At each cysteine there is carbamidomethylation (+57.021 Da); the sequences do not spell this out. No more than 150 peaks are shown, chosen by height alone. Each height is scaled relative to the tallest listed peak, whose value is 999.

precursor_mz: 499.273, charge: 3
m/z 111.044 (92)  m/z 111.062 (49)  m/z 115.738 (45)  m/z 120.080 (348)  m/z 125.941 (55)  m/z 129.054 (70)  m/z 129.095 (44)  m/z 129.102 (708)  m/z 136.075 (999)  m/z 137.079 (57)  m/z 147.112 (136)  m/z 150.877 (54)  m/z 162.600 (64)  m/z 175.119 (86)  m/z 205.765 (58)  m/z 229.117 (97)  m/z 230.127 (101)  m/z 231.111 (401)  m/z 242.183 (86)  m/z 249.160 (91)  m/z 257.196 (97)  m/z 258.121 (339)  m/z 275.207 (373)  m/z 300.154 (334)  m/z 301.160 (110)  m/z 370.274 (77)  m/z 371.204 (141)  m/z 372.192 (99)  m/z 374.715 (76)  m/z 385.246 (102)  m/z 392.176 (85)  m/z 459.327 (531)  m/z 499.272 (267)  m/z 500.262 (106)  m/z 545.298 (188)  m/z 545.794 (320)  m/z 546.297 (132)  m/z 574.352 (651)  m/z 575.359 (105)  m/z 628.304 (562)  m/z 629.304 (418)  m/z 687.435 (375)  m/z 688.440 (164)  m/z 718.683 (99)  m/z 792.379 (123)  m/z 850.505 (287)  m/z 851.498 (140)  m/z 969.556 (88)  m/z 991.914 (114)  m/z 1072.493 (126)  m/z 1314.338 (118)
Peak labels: 147.112 y1; 275.207 y2; 459.327 y4; 574.352 y5; 687.435 y6; 850.505 y7; 129.102 y1-H2O; 257.196 y2-H2O; 545.298 y9-H2O²⁺; 545.794 y9-NH3²⁺; 258.121 b2-H2O; 371.204 b3-H2O; 372.192 b3-NH3; 628.304 b5-H2O; 499.272 precursor³⁺; 229.117 internal LD; 242.183 internal IK; 300.154 internal LDA; 120.080 imm F; 136.075 imm Y; 137.079 imm Y iso1; 301.160 internal LDA iso1; 546.297 y9-NH3²⁺ iso1; 575.359 y5 iso1; 629.304 b5-H2O iso1; 688.440 y6 iso1
Leading candidate: QFLQEYLDAIKK (secure, 99%)
Modified residues: none; Monoisotopic mass: 1494.8082 Da; Intensity explained: 76%; Cleavages seen: 6 of 11; Protein: Serpin B4 (SERPINB4, P48594); Location: 114-125; Taxon: Homo sapiens; Neutral mass: 1494.797 Da; Residues the ladder does not order: Q1-E5, A9-I10

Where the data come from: Sample source (organism): Homo sapiens. Fragmentation mode: HCD.